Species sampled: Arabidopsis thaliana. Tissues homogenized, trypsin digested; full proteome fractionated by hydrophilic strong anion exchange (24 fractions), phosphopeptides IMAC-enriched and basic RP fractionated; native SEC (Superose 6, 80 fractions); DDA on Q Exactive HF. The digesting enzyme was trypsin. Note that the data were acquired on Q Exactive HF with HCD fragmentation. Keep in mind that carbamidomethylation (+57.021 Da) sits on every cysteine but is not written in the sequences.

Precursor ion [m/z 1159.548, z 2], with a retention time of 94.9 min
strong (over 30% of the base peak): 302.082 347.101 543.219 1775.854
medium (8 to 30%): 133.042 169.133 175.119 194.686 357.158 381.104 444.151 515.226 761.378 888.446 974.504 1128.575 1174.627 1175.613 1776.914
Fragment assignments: y1 (175.12); y7 (761.38); y9 (974.50); y11 (1174.63); y16 (1775.85); y16^2+ (888.45); b3 (347.10); b4 (444.15); b5 (543.22); a5 (515.23); internal CPV (357.16); Imm-C(cam) (133.04)
Call: ADCPVPEEFVTVNVDGSVLDR
Assignment confidence: 0.90
Elemental formula: C99H156N26O36S; Theoretical neutral mass: 2317.0896 Da; Share of listed intensity explained: 64%; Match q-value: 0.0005; Measured neutral mass: 2317.081 Da; Residues the ladder does not order: A1-C3, P6-V10, T11-V12, N13-V14, D15-D20